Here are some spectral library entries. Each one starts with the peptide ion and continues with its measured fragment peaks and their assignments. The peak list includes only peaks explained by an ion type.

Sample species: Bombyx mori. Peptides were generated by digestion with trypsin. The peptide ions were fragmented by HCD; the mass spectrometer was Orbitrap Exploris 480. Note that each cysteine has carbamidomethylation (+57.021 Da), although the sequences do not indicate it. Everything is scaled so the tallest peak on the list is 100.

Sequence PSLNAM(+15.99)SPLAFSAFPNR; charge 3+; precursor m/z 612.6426
158.09	12	y1-NH3
175.12	53	y1
185.09	14	b2
369.19	36	y3-NH3
386.22	63	y3
412.22	14	b4
483.26	20	b5
533.28	63	y4
604.32	63	y5
630.29	16	b6
691.35	100	y6
699.31	35	b7-H2O
717.32	44	b7
838.42	72	y7
909.46	58	y8
927.46	22	b9
998.50	16	b10
P(correct): 0.99

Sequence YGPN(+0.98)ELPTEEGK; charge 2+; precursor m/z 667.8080
147.11	63	y1
193.10	16	a2
204.14	18	y2
270.11	14	int. GPN(+0.98)
333.18	14	y3
342.13	22	int. PN(+0.98)E
358.16	71	int. N(+0.98)EL
457.19	13	int. PTEE
557.77	16	y10++
563.26	11	y5
658.81	10	precursor-H2O++
660.32	100	y6
773.41	25	y7
902.45	21	y8
1017.47	22	y9
1171.54	14	y11
P(correct): 0.99

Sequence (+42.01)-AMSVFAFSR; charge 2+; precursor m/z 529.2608
112.09	2	imm(R-NH3)
120.08	46	imm(F)
158.09	4	y1-NH3
159.11	7	int. SV-CO
169.10	54	int. SV-H2O
175.12	17	y1
187.11	5	int. SV
191.12	3	int. FA-CO
201.07	2	int. MS-H2O
217.10	63	a2
219.08	4	int. MS
219.11	6	int. FA
227.09	6	b2-H2O
245.10	18	b2
245.13	10	y2-NH3
247.15	2	int. VF
262.15	5	y2
314.12	29	b3-H2O
332.13	12	b3
334.18	5	int. SVF
392.20	9	y3-NH3
405.22	5	int. SVFA
409.22	9	y3
413.19	5	b4-H2O
463.23	4	y4-NH3
480.26	23	y4
610.30	4	y5-NH3
627.33	66	y5
726.39	27	y6
795.42	3	y7-H2O
813.43	100	y7
926.46	3	y8-H2O
944.47	8	y8
P(correct): 0.85